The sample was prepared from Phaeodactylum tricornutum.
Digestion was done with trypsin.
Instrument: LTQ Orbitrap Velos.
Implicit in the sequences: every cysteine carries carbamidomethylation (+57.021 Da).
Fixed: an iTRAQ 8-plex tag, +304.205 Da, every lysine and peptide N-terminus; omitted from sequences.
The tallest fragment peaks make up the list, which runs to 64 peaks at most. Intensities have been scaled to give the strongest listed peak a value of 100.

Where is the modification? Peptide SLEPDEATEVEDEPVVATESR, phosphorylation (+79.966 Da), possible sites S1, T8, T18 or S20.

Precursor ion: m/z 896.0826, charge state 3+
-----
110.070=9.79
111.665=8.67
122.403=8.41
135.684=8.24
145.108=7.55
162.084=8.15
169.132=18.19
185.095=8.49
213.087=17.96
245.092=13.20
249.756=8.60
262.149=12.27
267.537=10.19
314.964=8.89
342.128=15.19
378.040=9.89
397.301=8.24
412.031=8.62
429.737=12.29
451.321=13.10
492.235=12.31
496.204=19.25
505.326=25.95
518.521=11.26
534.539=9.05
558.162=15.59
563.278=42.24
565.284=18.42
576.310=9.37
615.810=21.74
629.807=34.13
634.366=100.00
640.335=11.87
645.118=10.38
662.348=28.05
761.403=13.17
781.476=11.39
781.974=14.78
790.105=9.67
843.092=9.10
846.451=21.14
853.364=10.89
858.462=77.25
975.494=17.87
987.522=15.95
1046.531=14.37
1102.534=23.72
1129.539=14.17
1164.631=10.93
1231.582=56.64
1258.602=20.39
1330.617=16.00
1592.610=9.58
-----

With the modification on T8 there is a fit to b2 at 505.326, b3 at 634.366 and b5 at 846.451; with it on S1 there is not. The observation of y5 at 563.278, y8 at 858.462 and y11 at 1231.582 is consistent with T8 and inconsistent with T18. The observation of y5 at 563.278, y8 at 858.462 and y11 at 1231.582 is consistent with T8 and inconsistent with S20. T8 carries the modification: SLEPDEAT[Phospho]EVEDEPVVATESR.

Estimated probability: 99%
Identified fragments: 213.087 is internal PD, 262.149 is y2, 342.128 is internal EPD, 429.737 is y8^2, 492.235 is y4, 505.326 is b2, 563.278 is y5, 634.366 is b3, 662.348 is y6, 761.403 is y7, 846.451 is b5, 858.462 is y8, 975.494 is b6, 987.522 is y9, 1046.531 is b7, 1102.534 is y10, 1231.582 is y11, 1258.602 is b9-H3PO4